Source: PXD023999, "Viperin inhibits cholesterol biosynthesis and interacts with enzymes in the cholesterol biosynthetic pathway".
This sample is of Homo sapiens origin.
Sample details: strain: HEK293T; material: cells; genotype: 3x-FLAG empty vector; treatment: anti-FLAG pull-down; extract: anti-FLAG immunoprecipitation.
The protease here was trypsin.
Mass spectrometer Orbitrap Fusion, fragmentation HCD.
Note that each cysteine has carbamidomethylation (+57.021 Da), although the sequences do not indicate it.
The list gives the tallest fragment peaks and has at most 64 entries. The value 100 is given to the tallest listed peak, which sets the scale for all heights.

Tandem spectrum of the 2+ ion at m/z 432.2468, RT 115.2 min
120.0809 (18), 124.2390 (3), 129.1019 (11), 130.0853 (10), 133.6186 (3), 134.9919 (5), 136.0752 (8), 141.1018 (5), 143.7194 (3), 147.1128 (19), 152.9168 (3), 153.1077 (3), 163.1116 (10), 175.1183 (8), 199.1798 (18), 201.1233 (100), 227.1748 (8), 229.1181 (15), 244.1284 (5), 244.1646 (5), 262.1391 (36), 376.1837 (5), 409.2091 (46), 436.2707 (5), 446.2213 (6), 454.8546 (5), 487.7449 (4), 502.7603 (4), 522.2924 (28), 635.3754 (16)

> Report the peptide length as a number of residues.
7 residues long.

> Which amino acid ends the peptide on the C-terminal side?
K, lysine.

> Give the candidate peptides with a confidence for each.
DLIIFDK, 99%

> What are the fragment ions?
ion	m/z
a2	201.1233
y3	409.2091
y2	262.1391
y4	522.2924
y1	147.1128
int. LI-CO	199.1798
imm(F)	120.0809
y5	635.3754
b2	229.1181
y1-H2O	129.1019
y1-NH3	130.0853
int. LI	227.1748
y2-H2O	244.1284
int. IFD	376.1837

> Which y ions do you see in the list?
y1, y2, y3, y4 and y5.

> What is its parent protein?
Centrosomal protein of 70 kDa (CEP70, Q8NHQ1), residues 54 to 60.